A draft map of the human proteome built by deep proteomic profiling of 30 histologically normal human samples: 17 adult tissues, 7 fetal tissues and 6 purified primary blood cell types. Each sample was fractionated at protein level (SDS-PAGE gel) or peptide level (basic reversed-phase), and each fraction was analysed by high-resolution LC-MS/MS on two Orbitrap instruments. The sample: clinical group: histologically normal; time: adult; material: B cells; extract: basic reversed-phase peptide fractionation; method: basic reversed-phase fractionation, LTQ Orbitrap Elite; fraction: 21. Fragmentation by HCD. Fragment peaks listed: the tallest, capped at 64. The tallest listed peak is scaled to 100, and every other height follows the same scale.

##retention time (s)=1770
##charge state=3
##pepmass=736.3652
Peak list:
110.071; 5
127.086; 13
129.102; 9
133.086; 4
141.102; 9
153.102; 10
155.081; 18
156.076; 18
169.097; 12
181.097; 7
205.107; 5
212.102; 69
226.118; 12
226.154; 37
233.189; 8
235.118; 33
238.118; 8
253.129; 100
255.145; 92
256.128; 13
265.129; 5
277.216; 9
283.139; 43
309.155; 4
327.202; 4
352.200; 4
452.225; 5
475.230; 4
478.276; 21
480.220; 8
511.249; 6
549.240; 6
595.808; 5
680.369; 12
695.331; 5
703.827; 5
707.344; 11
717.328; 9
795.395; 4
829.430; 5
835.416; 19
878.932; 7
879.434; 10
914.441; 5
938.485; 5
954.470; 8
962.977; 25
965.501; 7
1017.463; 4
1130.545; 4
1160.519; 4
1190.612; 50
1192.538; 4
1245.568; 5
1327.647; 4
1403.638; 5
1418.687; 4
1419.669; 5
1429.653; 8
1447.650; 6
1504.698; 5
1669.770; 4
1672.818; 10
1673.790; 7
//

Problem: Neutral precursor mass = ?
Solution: By the relation M = (m/z − 1.00728) × 3, M is 2206.074 Da.

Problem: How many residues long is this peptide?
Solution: 23 amino acid residues.

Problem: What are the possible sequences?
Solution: GPGAPASPSASHPQGLDTTPKPH
ID confidence: 0.99

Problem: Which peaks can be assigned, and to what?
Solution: 110.071 (imm. H), 127.086 (a2), 141.102 (int AP-CO), 155.081 (b2), 156.076 (y1), 169.097 (int AP), 212.102 (b3), 226.118 (int PQ), 226.154 (int PK), 235.118 (y2-H2O), 238.118 (int PAS-H2O), 253.129 (y2), 255.145 (a4), 256.128 (int PAS), 265.129 (b4-H2O), 283.139 (b4), 327.202 (int TPK), 478.276 (y4), 480.220 (int PSASH), 511.249 (int PQGLD), 595.808 (y11++), 680.369 (y6), 795.395 (y7), 835.416 (y16++), 878.932 (y17++), 879.434 (y17++ iso1), 954.470 (y19-NH3++), 962.977 (y19++), 965.501 (y9), 1017.463 (b12), 1190.612 (y11)

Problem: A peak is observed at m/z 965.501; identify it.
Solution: That's y9 at m/z 965.501, in other words the last 9 residues (GLDTTPKPH), charge 1+.

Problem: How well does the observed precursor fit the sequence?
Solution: The calculated value is m/z 736.3662, and the resulting error is -1.3 ppm.

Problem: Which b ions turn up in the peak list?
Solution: b2, b3, b4 and b12.

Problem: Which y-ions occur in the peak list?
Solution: y1, y2, y4, y6, y7, y9, y11, y16, y17 and y19.